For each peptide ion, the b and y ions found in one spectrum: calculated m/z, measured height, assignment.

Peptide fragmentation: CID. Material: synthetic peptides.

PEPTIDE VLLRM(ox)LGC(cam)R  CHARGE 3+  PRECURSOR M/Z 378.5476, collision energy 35
```
742.464 1 "b6"
652.291 4 "y5"
629.380 6 "b5"
517.784 327 "y8²⁺"
505.255 9 "y4"
482.345 8 "b4"
480.262 9 "b8²⁺"
461.241 1000 "y7²⁺"
404.699 62 "y6²⁺"
400.247 7 "b7²⁺"
392.171 42 "y3"
335.150 17 "y2"
326.649 5 "y5²⁺"
326.244 12 "b3"
315.194 15 "b5²⁺"
253.131 4 "y4²⁺"
241.676 8 "b4²⁺"
213.160 159 "b2"
196.589 1 "y3²⁺"
175.119 13 "y1"
168.078 1 "y2²⁺"
```

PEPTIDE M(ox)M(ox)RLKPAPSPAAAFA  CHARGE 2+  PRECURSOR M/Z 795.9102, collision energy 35
```
1354.697 3 "b13"
1296.742 8 "y13"
1283.660 6 "b12"
1212.623 9 "b11"
1141.586 23 "b10"
1140.641 13 "y12"
1044.533 96 "b9"
1027.557 100 "y11"
957.501 21 "b8"
899.462 433 "y10"
860.448 182 "b7"
802.409 12 "y9"
789.411 5 "b6"
751.386 1000 "b14²⁺"
722.392 24 "y14²⁺"
692.358 316 "b5"
677.852 483 "b13²⁺"
648.875 51 "y13²⁺"
642.334 258 "b12²⁺"
634.320 38 "y7"
606.815 108 "b11²⁺"
571.296 9 "b10²⁺"
570.824 9 "y12²⁺"
564.263 194 "b4"
547.287 152 "y6"
522.770 51 "b9²⁺"
514.282 10 "y11²⁺"
479.254 7 "b8²⁺"
451.179 29 "b3"
450.235 14 "y5"
379.198 18 "y4"
308.160 3 "y3"
295.078 7 "b2"
237.123 6 "y2"
```

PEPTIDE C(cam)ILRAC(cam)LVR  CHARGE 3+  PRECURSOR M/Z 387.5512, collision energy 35
```
887.524 1 "y7"
887.459 1 "b7"
774.440 3 "y6"
774.375 3 "b6"
618.339 25 "y5"
614.344 7 "b5"
547.302 17 "y4"
543.307 3 "b4"
500.808 124 "y8²⁺"
493.767 3 "b8²⁺"
444.266 1000 "y7²⁺"
444.233 1000 "b7²⁺"
387.724 3 "y6²⁺"
387.691 3 "b6²⁺"
309.673 5 "y5²⁺"
307.676 9 "b5²⁺"
274.187 128 "y2"
274.155 128 "y4²⁺"
274.122 128 "b2"
272.157 19 "b4²⁺"
194.139 2 "y3²⁺"
175.119 38 "y1"
```

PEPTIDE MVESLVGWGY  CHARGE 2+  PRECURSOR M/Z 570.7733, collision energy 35
```
1009.499 3 "y9"
959.466 129 "b9"
910.430 9 "y8"
902.444 269 "b8"
781.388 29 "y7"
716.365 49 "b7"
694.356 28 "y6"
659.343 1000 "b6"
581.272 306 "y5"
560.275 302 "b5"
482.203 664 "y4"
447.191 17 "b4"
425.182 34 "y3"
360.159 21 "b3"
239.103 155 "y2"
231.116 12 "b2"
182.081 94 "y1"
```

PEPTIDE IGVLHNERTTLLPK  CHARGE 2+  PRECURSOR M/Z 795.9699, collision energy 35
```
1444.827 17 "b13"
1420.827 1 "y12"
1347.774 1000 "b12"
1321.759 75 "y11"
1234.690 188 "b11"
1208.675 77 "y10"
1121.606 33 "b10"
1071.616 112 "y9"
1020.559 31 "b9"
957.573 37 "y8"
919.511 30 "b8"
828.530 83 "y7"
763.410 318 "b7"
739.428 83 "y13²⁺"
722.917 124 "b13²⁺"
674.391 514 "b12²⁺"
672.429 33 "y6"
661.383 776 "y11²⁺"
634.367 40 "b6"
617.849 446 "b11²⁺"
571.381 29 "y5"
561.307 146 "b10²⁺"
536.311 27 "y9²⁺"
520.324 52 "b5"
479.290 9 "y8²⁺"
470.334 16 "y4"
383.265 15 "b4"
382.208 9 "b7²⁺"
357.250 74 "y3"
270.181 24 "b3"
244.166 157 "y2"
```

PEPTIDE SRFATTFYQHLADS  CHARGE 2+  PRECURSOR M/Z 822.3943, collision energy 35
```
1423.712 1 "b12"
1400.648 22 "y12"
1352.675 7 "b11"
1253.580 11 "y11"
1239.591 151 "b10"
1182.543 34 "y10"
1102.532 655 "b9"
1081.495 46 "y9"
980.447 57 "y8"
974.473 239 "b8"
833.379 49 "y7"
811.410 126 "b7"
778.878 56 "y13²⁺"
769.873 1000 "b13²⁺"
712.359 982 "b12²⁺"
676.841 622 "b11²⁺"
670.315 32 "y6"
664.341 86 "b6"
627.293 4 "y11²⁺"
620.299 511 "b10²⁺"
563.294 57 "b5"
542.257 215 "y5"
541.251 6 "y9²⁺"
487.740 23 "b8²⁺"
462.246 43 "b4"
417.193 4 "y7²⁺"
406.208 8 "b7²⁺"
405.198 22 "y4"
391.209 16 "b3"
292.114 9 "y3"
244.140 10 "b2"
```

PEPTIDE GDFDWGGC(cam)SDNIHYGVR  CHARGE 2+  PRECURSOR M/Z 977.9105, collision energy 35
```
1782.765 54 "y15"
1780.702 136 "b16"
1681.634 40 "b15"
1635.697 14 "y14"
1624.612 223 "b14"
1520.670 66 "y13"
1461.549 297 "b13"
1334.591 642 "y12"
1324.490 167 "b12"
1277.569 369 "y11"
1220.548 130 "y10"
1211.406 50 "b11"
1097.363 139 "b10"
1060.517 374 "y9"
982.336 11 "b9"
973.485 12 "y8"
895.304 105 "b8"
891.886 1000 "y15²⁺"
858.458 592 "y7"
841.320 67 "b15²⁺"
818.352 206 "y14²⁺"
812.810 44 "b14²⁺"
760.839 630 "y13²⁺"
744.415 213 "y6"
735.273 84 "b7"
731.278 58 "b13²⁺"
678.252 66 "b6"
667.799 105 "y12²⁺"
639.288 158 "y11²⁺"
631.331 940 "y5"
621.230 193 "b5"
610.777 46 "y10²⁺"
494.272 480 "y4"
487.246 22 "y8²⁺"
435.151 58 "b4"
331.209 222 "y3"
320.124 7 "b3"
```

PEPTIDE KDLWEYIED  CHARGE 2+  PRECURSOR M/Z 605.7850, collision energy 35
```
1082.468 11 "y8"
1077.525 408 "b8"
967.441 10 "y7"
948.483 1000 "b7"
854.357 73 "y6"
835.398 334 "b6"
672.335 451 "b5"
668.277 169 "y5"
543.293 253 "b4"
539.266 884 "b8²⁺"
539.235 884 "y4"
474.745 113 "b7²⁺"
418.203 15 "b6²⁺"
376.171 97 "y3"
357.213 69 "b3"
272.150 1 "b4²⁺"
263.087 219 "y2"
244.129 24 "b2"
```

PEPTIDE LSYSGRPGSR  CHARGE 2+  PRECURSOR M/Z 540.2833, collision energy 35
```
966.475 16 "y9"
905.448 205 "b9"
879.443 61 "y8"
818.416 95 "b8"
716.380 64 "y7"
664.341 704 "b6"
629.348 95 "y6"
572.326 11 "y5"
508.240 582 "b5"
483.741 457 "y9²⁺"
451.219 76 "b4"
440.225 366 "y8²⁺"
416.225 1000 "y4"
381.201 38 "b7²⁺"
364.187 15 "b3"
358.694 126 "y7²⁺"
319.172 38 "y3"
315.178 106 "y6²⁺"
262.151 53 "y2"
201.123 184 "b2"
175.119 216 "y1"
```

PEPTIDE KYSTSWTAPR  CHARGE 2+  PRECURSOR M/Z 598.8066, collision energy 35
```
1068.511 914 "y9"
1022.494 13 "b9"
925.441 82 "b8"
905.448 1000 "y8"
854.404 50 "b7"
818.416 230 "y7"
753.357 47 "b6"
717.368 221 "y6"
630.336 194 "y5"
567.277 197 "b5"
534.759 38 "y9²⁺"
480.245 29 "b4"
463.224 12 "b8²⁺"
453.227 8 "y8²⁺"
444.257 183 "y4"
409.711 11 "y7²⁺"
379.198 31 "b3"
377.182 2 "b6²⁺"
359.188 5 "y6²⁺"
343.209 131 "y3"
315.672 8 "y5²⁺"
292.166 98 "b2"
284.142 4 "b5²⁺"
272.172 82 "y2"
175.119 10 "y1"
```

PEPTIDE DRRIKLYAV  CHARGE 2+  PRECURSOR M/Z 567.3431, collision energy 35
```
1018.652 2 "y8"
1016.600 3 "b8"
945.563 3 "b7"
862.551 20 "y7"
782.500 4 "b6"
706.450 16 "y6"
593.366 12 "y5"
541.320 28 "b4"
509.830 1000 "y8²⁺"
508.804 216 "b8²⁺"
473.285 48 "b7²⁺"
465.271 15 "y4"
431.779 9 "y7²⁺"
428.236 14 "b3"
391.753 15 "b6²⁺"
352.187 30 "y3"
335.211 28 "b5²⁺"
297.186 1 "y5²⁺"
272.135 8 "b2"
271.164 2 "b4²⁺"
189.123 6 "y2"
```